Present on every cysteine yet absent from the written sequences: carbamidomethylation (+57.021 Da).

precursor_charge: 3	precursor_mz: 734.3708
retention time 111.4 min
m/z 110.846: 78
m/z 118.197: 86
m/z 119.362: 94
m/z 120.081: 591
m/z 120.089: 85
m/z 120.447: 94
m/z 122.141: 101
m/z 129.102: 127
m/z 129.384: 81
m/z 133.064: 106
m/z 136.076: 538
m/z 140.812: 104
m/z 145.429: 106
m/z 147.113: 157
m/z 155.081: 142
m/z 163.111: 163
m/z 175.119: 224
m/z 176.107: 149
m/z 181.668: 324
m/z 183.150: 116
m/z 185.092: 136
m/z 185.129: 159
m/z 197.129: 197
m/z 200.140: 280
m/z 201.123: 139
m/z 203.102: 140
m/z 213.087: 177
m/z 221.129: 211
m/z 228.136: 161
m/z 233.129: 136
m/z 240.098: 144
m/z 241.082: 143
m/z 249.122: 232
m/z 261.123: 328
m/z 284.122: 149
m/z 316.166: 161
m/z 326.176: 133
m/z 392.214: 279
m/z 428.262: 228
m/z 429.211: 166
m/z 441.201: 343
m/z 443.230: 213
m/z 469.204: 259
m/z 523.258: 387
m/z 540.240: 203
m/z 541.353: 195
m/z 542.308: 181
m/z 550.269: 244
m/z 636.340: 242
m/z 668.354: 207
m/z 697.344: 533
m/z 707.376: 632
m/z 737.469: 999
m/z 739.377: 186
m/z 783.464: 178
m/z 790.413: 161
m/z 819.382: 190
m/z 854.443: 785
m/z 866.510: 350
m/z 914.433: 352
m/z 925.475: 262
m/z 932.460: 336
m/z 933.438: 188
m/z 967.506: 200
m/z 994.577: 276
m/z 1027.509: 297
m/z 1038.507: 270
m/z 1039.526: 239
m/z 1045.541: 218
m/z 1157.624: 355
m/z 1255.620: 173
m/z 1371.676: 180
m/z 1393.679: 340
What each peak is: 147.113 y1 +K; 392.214 y4 +SAS; 523.258 y5 +M; 636.340 y6 +L; 707.376 y7 +A; 854.443 y8 +F; 925.475 y9 +A; 1039.526 y10 +N; 1393.679 y14; 697.344 y14(2+); 1027.509 y20(2+); 249.122 b2 +FT; 129.102 y1-H2O; 790.413 b7-H2O; 221.129 a2; 469.204 internal-PGAEN; 540.240 internal-PGAENA; 120.081 immonium F; 136.076 immonium Y
Peptide candidates:
1. FTPYLSVPGAENAFALMSASK (confidence 99%)
Formula: C101H153N23O30S
Monoisotopic mass: 2200.0874 Da
Precursor mass error: +1.4 ppm
Bonds covered: 11 of 20
From protein: Putative cystathionine beta-lyase (Rv2294, P9WQ83)
Residues: 217-237
Neutral mass: 2200.091 Da

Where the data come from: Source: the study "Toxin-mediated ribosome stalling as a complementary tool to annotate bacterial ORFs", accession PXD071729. The sample analysed here came from Mycobacterium tuberculosis H37Rv. Enzymatic digestion was performed using trypsin. The instrument was Orbitrap Eclipse.